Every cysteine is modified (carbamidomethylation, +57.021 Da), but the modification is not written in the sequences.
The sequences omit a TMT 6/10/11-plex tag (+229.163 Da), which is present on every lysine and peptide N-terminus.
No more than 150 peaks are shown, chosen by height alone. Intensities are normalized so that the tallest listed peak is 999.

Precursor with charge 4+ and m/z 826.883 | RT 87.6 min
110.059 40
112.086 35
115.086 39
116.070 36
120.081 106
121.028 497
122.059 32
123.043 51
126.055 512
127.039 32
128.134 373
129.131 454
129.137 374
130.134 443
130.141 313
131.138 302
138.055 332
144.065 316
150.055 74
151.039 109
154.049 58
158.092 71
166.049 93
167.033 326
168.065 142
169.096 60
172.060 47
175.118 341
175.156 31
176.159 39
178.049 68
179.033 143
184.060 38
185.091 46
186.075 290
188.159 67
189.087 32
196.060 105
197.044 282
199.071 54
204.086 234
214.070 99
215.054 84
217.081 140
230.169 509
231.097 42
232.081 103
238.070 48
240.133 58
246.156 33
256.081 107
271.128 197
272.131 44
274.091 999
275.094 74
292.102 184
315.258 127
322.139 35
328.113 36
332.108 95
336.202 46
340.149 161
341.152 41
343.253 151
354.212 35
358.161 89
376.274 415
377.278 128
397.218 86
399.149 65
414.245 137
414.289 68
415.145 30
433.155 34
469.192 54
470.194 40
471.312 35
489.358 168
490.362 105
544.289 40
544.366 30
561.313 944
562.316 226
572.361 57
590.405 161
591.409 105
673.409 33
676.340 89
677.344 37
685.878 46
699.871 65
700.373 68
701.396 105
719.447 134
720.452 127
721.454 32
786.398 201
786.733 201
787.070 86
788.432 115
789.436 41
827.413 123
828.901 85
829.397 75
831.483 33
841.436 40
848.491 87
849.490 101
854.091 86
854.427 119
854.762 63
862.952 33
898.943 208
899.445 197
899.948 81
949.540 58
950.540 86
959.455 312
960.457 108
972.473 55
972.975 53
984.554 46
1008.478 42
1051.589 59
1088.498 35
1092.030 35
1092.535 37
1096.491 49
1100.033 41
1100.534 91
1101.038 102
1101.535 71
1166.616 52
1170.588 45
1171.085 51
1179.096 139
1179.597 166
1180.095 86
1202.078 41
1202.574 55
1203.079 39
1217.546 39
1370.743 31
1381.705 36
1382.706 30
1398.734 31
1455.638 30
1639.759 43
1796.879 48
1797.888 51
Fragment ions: y1 175.118, y4 414.245, y5 561.313, y6 676.340, y9 959.455, y10 1088.498, y11 1217.546, y15++ 828.901, b1 343.253, b2 414.289, b3 471.312, b4 572.361, b5 701.396, b6 788.432, b8 984.554, b11++ 699.871, b14++ 841.436, b15 1796.879, b15++ 898.943, b16++ 972.473, y1-NH3 158.092, y4-NH3 397.218, y5-NH3 544.289, y15-NH3 1639.759, b11-NH3 1381.705, a1 315.258, a4 544.366, a5 673.409, ox HexNAc fragment 138.055, ox HexNAc fragment 144.065, ox HexNAc-2H2O 168.065, ox HexNAc-H2O 186.075, ox HexNAc 204.086, ox NeuAc-H2O 274.091, ox NeuAc 292.102, Y0+++ 786.398, Y1+++ 854.091, Y0++ 1179.096, internal-PA 169.096, internal-SP 185.091, internal-ES-CO 189.087, internal-ES-H2O 199.071, internal-ES 217.081, internal-TE 231.097, internal-PAA 240.133, internal-PGED 399.149, immonium R-NH3 112.086, immonium F 120.081, cleaved tag 230.169, reporter 128.134, reporter 129.131, reporter 129.137, reporter 130.134, reporter 130.141, reporter 131.138, ox NeuAc-H2O iso1 275.094, y5 iso1 562.316, y6 iso1 677.344, b11++ iso1 700.373, Y0+++ iso1 786.733, Y0+++ iso2 787.070, b6 iso1 789.436, y15++ iso1 829.397, Y1+++ iso1 854.427, Y1+++ iso2 854.762, b15++ iso1 899.445, b15++ iso2 899.948, y9 iso1 960.457, b16++ iso1 972.975, Y0++ iso1 1179.597, Y0++ iso2 1180.095, b11-NH3 iso1 1382.706, b15 iso1 1797.888
Assignment: LAGTESPVREEPGEDFPAAR + O-linked sugar of composition HexNAc1Hex1NeuAc2 (+947.323 Da) (site open) - 0.90
Observed mass: 3303.503 Da

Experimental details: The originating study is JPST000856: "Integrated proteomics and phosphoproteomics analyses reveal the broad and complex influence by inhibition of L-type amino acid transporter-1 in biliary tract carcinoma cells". The biological material was derived from Homo sapiens. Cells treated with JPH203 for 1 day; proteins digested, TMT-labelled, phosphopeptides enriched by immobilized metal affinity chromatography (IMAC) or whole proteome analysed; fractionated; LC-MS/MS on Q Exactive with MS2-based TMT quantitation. Sample details: strain: KKU-213; material: biliary tract cancer cells; extract: whole proteome. The proteins underwent trypsin digestion. Spectra from Q Exactive.